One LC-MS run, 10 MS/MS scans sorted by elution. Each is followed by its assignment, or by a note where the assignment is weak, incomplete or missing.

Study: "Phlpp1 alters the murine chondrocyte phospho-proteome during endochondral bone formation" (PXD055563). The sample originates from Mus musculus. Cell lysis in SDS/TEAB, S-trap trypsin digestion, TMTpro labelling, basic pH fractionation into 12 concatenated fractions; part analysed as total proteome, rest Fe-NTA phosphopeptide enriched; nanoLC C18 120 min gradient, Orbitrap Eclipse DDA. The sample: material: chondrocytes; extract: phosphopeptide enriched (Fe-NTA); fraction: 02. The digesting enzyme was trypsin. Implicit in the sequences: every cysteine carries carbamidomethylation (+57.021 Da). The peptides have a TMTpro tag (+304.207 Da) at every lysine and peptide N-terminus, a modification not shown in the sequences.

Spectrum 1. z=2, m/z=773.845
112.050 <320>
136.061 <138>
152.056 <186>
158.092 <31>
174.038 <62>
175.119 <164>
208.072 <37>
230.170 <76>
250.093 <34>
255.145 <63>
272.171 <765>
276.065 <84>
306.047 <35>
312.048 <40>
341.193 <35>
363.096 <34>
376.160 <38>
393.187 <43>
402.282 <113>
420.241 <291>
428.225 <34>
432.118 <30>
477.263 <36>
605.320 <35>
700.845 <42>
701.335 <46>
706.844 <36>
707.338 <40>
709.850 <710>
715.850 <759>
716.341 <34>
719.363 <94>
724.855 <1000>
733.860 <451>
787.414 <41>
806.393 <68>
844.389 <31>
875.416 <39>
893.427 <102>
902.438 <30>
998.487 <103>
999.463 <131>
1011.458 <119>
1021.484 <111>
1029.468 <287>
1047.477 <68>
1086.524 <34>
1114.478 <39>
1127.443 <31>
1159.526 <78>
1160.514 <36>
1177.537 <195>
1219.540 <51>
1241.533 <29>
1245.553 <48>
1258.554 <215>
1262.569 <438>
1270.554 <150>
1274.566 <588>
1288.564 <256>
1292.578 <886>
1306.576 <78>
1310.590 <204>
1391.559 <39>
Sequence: DGQNSSQSS[+79.9663]PR
How sure: probable, 95%
Close rivals: -
Theoretical neutral mass: 1545.6745 Da; Matched intensity: 33%; Source protein: F-actin-uncapping protein LRRC16A (Carmil1, Q6EDY6); Taxon: Mus musculus; Observed mass: 1545.675 Da
Labelled peaks:
  158.092 y1-NH3
  175.119 y1
  255.145 y2-NH3
  272.171 y2
  341.193 y3-H3PO4
  420.241 b1
  428.225 y4-H3PO4
  477.263 b2
  605.320 b3
  719.363 b4
  724.855 prec-H3PO4++
  806.393 b5
  844.389 y8-H3PO4
  875.416 b6-H2O
  893.427 b6
  1021.484 b7
  1029.468 y10-H3PO4
  1127.443 y10
  1177.537 b9-H3PO4

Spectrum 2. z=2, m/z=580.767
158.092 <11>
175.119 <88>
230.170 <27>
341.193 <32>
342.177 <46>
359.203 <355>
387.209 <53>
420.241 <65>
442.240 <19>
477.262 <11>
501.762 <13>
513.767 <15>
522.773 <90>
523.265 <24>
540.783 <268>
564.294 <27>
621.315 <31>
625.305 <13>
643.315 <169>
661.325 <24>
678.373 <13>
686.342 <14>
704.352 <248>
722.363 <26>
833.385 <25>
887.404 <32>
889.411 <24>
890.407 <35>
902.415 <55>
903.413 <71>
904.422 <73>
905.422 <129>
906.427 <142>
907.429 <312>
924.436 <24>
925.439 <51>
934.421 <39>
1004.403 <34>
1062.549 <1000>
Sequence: DGSGT[+79.9663]PSR
How sure: confident, 98%
Close rivals: -
Theoretical neutral mass: 1159.5195 Da; Matched intensity: 30%; Source protein: Serine/arginine repetitive matrix protein 2 (Srrm2, Q8BTI8); Taxon: Mus musculus; Observed mass: 1159.519 Da
Labelled peaks:
  158.092 y1-NH3
  175.119 y1
  341.193 y3-H2O
  342.177 y3-NH3
  359.203 y3
  420.241 b1
  442.240 y4-H3PO4
  477.262 b2
  564.294 b3
  621.315 b4
  643.315 y7-H3PO4
  704.352 b5-H3PO4

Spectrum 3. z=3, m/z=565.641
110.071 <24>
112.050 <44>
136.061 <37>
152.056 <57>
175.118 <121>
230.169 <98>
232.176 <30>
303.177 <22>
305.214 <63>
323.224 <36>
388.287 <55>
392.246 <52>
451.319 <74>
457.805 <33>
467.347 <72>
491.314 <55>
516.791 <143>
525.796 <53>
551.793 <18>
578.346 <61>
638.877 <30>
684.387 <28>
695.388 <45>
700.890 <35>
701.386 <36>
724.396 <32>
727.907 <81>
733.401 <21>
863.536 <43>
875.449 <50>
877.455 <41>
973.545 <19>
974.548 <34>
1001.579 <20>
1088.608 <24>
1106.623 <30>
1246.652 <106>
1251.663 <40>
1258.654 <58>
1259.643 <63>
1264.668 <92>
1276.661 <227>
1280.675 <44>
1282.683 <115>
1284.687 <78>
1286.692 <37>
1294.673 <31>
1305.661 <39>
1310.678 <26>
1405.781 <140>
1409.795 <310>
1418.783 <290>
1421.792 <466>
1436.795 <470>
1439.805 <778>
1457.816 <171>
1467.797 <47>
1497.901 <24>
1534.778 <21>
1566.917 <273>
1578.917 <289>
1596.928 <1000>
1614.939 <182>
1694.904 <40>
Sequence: SVSSS[+79.9663]QKQR
How sure: possible, 60%
Close rivals: SVSS[+79.9663]SQKQR (unlikely, 30%)
These differ only in where the modification sits.
Source protein: MAP/microtubule affinity-regulating kinase 3 (Mark3, Q03141); Taxon: Mus musculus; Observed mass: 1693.901 Da
Labelled peaks, taking the likeliest candidate:
  175.118 y1
  303.177 y2
  305.214 cleaved tag
  392.246 b1
  491.314 b2
  578.346 b3
  863.536 y4
  1106.623 y7-H3PO4
  1694.904 prec

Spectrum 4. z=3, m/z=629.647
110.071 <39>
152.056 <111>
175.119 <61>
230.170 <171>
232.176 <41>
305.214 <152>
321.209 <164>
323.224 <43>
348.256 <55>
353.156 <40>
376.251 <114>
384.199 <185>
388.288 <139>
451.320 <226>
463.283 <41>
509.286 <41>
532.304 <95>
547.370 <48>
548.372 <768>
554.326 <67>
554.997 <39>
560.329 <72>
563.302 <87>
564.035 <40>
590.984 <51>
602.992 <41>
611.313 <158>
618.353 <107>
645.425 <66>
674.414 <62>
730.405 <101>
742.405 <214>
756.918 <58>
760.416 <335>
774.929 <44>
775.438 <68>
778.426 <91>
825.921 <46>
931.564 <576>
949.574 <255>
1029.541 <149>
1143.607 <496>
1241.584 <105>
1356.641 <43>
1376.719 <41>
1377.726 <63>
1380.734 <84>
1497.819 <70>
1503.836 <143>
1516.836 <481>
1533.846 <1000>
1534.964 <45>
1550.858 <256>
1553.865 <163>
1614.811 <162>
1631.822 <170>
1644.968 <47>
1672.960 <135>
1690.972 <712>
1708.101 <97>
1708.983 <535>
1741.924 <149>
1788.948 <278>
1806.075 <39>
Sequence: ASS[+79.9663]LDTRGS[+79.9663]PK
How sure: probable, 95%
Close rivals: -
Theoretical neutral mass: 1885.9197 Da; Matched intensity: 26%; Source protein: Voltage-dependent calcium channel beta subunit-associated regulatory protein (Cbarp, Q66L44); Taxon: Mus musculus; Observed mass: 1885.919 Da
Labelled peaks:
  305.214 cleaved tag
  348.256 a1
  376.251 b1
  451.320 y1
  463.283 b2
  509.286 b7-H3PO4++
  532.304 b3-H3PO4
  548.372 y2
  674.414 y4-H3PO4
  760.416 b5-H3PO4
  931.564 y6-H3PO4
  1029.541 y6
  1241.584 b9-H3PO4

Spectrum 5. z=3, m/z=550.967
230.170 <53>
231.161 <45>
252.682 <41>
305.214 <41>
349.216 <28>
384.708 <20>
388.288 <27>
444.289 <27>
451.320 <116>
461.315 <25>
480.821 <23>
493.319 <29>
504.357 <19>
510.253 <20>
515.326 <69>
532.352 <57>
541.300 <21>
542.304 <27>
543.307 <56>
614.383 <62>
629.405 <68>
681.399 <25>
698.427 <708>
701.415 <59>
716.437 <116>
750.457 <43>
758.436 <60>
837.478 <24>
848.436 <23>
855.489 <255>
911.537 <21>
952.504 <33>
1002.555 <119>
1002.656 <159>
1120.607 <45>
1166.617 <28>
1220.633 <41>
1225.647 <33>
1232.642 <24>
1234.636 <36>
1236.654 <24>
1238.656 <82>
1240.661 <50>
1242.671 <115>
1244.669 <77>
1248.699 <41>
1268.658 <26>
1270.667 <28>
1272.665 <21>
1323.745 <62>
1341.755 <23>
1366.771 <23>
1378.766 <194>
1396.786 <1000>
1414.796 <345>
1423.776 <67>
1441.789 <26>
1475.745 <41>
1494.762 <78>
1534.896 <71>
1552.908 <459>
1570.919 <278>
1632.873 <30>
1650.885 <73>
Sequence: RAPS[+79.9663]PGSYK
How sure: confident, 99%
Close rivals: -
Theoretical neutral mass: 1649.8788 Da; Matched intensity: 29%; Source protein: Atrophin-1 (Atn1, O35126); Taxon: Mus musculus; Observed mass: 1649.879 Da
Labelled peaks:
  231.161 b1++
  305.214 cleaved tag
  451.320 y1
  461.315 b1
  504.357 a2
  510.253 b7-H2O++
  515.326 b2-NH3
  532.352 b2
  614.383 y2
  629.405 b3
  698.427 b4-H3PO4
  701.415 y3
  758.436 y4
  837.478 y5-H2O
  855.489 y5
  1650.885 prec

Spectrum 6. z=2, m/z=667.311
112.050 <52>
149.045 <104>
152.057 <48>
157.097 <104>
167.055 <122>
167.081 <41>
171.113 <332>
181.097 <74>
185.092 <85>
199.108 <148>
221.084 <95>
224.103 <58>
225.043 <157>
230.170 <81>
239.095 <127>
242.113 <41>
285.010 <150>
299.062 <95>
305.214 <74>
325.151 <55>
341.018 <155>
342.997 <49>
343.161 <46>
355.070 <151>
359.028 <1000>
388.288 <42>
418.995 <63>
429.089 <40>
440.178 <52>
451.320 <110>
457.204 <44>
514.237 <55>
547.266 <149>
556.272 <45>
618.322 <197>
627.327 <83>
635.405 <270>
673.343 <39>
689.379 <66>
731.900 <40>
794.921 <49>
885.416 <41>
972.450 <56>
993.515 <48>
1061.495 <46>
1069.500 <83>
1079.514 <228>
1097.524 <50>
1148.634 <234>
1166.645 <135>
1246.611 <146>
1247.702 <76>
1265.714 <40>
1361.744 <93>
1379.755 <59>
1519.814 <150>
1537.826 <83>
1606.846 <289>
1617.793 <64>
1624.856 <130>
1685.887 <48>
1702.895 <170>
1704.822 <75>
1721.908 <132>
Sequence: LSDS[+79.9663]PSMGR
How sure: possible, 55%
Close rivals: LS[+79.9663]DSPSMGR (unlikely, 5%)
These differ only in where the modification sits.
Observed mass: 1332.607 Da
Labelled peaks, taking the likeliest candidate:
  305.214 cleaved tag
  547.266 y5
  618.322 prec-H3PO4++
  689.379 b4-H3PO4

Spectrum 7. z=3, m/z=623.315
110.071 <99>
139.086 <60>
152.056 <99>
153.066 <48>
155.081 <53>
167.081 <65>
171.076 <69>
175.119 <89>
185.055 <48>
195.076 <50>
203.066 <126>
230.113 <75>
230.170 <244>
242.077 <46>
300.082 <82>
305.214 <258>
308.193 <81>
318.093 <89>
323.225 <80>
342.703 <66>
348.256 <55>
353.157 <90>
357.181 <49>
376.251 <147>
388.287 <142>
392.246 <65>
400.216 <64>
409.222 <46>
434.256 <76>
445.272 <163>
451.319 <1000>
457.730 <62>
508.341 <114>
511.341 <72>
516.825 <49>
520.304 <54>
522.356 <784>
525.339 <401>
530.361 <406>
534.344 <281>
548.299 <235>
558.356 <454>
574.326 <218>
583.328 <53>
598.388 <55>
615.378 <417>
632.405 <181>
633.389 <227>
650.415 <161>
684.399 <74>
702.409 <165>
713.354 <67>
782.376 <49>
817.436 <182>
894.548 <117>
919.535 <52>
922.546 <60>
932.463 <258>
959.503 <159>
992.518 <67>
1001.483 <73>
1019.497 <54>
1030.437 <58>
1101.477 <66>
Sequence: AS[+79.9663]LGSDDSTQAK
How sure: confident, 99%
Close rivals: -
Theoretical neutral mass: 1866.9221 Da; Matched intensity: 54%; Source protein: Adenylate cyclase type 9 (Adcy9, P51830); Taxon: Mus musculus; Observed mass: 1866.923 Da
Labelled peaks:
  185.055 SD-H2O internal
  203.066 SD internal
  230.113 TQ internal
  300.082 SDD-H2O internal
  305.214 cleaved tag
  318.093 SDD internal
  348.256 a1
  376.251 b1
  445.272 b2-H3PO4
  451.319 y1
  522.356 y2
  558.356 b3-H3PO4
  615.378 b4-H3PO4
  632.405 y3-H2O
  633.389 y3-NH3
  650.415 y3
  702.409 b5-H3PO4
  713.354 b4
  782.376 b5-H2O
  817.436 b6-H3PO4
  932.463 b7-H3PO4
  1019.497 b8-H3PO4
  1030.437 b7

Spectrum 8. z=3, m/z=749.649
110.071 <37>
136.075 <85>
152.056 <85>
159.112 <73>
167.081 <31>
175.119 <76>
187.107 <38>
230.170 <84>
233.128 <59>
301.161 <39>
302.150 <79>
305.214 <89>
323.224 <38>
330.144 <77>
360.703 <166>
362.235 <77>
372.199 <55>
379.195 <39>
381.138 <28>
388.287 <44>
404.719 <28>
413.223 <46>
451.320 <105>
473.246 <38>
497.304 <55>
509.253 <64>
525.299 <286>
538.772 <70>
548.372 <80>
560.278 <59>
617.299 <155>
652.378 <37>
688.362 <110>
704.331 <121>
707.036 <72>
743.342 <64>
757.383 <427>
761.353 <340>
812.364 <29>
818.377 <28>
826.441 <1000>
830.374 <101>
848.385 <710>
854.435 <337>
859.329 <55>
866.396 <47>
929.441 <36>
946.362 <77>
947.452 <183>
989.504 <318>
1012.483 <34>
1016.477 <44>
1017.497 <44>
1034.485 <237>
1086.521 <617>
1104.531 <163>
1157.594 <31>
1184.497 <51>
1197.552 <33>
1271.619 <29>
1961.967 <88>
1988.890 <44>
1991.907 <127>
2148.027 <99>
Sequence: GYYS[+79.9663]PYSVSGSGSTAGS[+79.9663]R
How sure: probable, 90%
Close rivals: -
Theoretical neutral mass: 2245.9255 Da; Matched intensity: 50%; Source protein: Plectin (Plec, Q9QXS1); Taxon: Mus musculus; Observed mass: 2245.925 Da
Labelled peaks:
  136.075 imm(Y)
  159.112 SV-CO internal
  175.119 y1
  187.107 SV internal
  301.161 y3-H3PO4
  305.214 cleaved tag
  362.235 b1
  372.199 y4-H3PO4
  473.246 y5-H3PO4
  497.304 a2
  525.299 b2
  560.278 y6-H3PO4
  617.299 y7-H3PO4
  688.362 b3
  704.331 y8-H3PO4
  757.383 b4-H3PO4
  761.353 y9-H3PO4
  848.385 y10-H3PO4
  854.435 b5-H3PO4
  859.329 y9
  946.362 y10
  947.452 y11-H3PO4
  1017.497 b6-H3PO4
  1034.485 y12-H3PO4
  1104.531 b7-H3PO4
  1184.497 b7-H2O
  1197.552 y13-H3PO4

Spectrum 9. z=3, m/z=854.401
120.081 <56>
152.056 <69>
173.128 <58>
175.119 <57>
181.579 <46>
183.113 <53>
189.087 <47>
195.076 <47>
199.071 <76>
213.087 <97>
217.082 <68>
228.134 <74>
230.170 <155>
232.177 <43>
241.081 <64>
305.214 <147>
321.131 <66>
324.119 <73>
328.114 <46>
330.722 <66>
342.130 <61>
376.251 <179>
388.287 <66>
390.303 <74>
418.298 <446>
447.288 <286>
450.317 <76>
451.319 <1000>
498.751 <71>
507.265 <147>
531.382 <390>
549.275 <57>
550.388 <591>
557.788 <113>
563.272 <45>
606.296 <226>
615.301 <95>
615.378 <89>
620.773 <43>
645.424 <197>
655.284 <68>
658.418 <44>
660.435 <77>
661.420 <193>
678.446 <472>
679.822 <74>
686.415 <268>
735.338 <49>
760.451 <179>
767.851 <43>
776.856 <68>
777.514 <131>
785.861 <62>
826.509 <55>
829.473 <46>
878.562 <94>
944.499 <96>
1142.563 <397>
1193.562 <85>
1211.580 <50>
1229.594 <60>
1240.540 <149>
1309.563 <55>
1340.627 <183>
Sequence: IINDS[+79.9663]DS[+79.9663]ESEETVQVK
How sure: confident, 98%
Close rivals: -
Theoretical neutral mass: 2560.1844 Da; Matched intensity: 53%; Source protein: Replication factor C subunit 1 (Rfc1, G3UWX1); Taxon: Mus musculus; Observed mass: 2560.181 Da
Labelled peaks:
  189.087 ES-CO internal
  199.071 ES-H2O internal
  217.082 ES internal
  228.134 IN internal
  305.214 cleaved tag
  390.303 a1
  418.298 b1
  451.319 y1
  531.382 b2
  550.388 y2
  645.424 b3
  660.435 y3-H2O
  661.420 y3-NH3
  678.446 y3
  760.451 b4
  777.514 y4
  829.473 b5-H3PO4
  878.562 y5
  944.499 b6-H3PO4
  1240.540 b8-H3PO4

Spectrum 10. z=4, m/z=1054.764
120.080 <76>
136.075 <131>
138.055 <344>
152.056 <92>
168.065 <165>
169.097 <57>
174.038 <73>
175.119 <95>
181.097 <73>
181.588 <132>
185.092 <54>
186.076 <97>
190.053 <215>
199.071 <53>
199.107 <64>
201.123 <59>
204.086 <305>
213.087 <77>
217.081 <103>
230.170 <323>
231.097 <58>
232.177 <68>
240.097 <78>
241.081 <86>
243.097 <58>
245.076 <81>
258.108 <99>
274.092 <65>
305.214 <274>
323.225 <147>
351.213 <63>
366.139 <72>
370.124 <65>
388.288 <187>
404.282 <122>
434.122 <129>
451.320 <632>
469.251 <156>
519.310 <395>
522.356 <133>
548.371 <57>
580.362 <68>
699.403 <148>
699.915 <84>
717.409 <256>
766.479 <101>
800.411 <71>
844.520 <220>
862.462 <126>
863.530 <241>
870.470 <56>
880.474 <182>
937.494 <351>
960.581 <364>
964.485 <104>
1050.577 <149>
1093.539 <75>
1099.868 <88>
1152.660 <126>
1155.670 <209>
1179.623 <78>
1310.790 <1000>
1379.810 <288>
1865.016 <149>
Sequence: VDPTYGLESSCIAGTGPDEPEKLEGS[+79.9663]EEEK
How sure: probable, 85%
Close rivals: -
Theoretical neutral mass: 4215.0276 Da; Matched intensity: 32%; Source protein: SWI/SNF complex subunit SMARCC1 (Smarcc1, P97496); Taxon: Mus musculus; Observed mass: 4215.027 Da
Labelled peaks:
  136.075 imm(Y)
  305.214 cleaved tag
  404.282 b1
  451.320 y1
  519.310 b2
  580.362 y2
  699.403 b4-H2O
  717.409 b4
  862.462 b5-H2O
  880.474 b5
  937.494 b6
  964.485 y6-H3PO4
  1050.577 b7
  1093.539 y7-H3PO4
  1179.623 b8
  1865.016 y11-H3PO4